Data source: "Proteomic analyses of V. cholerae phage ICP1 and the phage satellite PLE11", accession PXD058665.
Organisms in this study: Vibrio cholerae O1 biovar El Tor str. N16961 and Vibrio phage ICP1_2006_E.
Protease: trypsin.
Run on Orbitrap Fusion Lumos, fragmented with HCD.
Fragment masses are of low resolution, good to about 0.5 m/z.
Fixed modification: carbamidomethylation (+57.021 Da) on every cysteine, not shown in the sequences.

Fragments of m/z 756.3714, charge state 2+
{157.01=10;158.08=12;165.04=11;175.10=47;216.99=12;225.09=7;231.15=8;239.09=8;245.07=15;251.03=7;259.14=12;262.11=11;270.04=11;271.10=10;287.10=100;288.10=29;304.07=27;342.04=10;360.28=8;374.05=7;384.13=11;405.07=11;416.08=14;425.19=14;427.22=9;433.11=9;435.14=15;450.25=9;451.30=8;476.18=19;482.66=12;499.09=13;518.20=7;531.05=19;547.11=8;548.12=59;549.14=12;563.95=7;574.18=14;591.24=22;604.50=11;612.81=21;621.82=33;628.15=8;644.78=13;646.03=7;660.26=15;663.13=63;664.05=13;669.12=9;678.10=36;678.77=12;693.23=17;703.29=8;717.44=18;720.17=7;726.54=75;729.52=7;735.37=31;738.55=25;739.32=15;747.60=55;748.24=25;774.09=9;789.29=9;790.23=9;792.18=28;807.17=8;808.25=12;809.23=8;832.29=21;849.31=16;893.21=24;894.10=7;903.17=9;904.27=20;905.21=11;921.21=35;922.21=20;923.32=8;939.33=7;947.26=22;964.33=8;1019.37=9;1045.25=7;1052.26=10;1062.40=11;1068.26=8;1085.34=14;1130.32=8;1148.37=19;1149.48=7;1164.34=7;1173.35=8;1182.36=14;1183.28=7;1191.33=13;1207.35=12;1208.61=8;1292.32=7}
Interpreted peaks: 157.01 -> y1-H2O, 175.10 -> y1, 270.04 -> y2-H2O, 287.10 -> b2-NH3, 288.10 -> y2, 304.07 -> b2, 405.07 -> a3, 416.08 -> b3-NH3, 425.19 -> y6^2, 433.11 -> b3, 482.66 -> y7^2, 548.12 -> b4, 549.14 -> b4+i, 591.24 -> y4, 646.03 -> b5-NH3, 663.13 -> b5, 664.05 -> b5+i, 703.29 -> y5-NH3, 720.17 -> y5, 747.60 -> p-H2O^2, 774.09 -> b6-H2O, 792.18 -> b6, 832.29 -> y6-NH3, 849.31 -> y6, 903.17 -> b7-H2O, 904.27 -> b7-NH3, 905.21 -> b7-NH3+i, 921.21 -> b7, 922.21 -> b7+i, 964.33 -> y7, 1062.40 -> y8-NH3, 1068.26 -> b8, 1207.35 -> b9-NH3
Sequences that fit:
  FREDDEEFRLR (confidence 0.99)
Formula: C65H98N20O22
Explained intensity: 45%
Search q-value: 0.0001
Residues the ladder does not order: F1-R2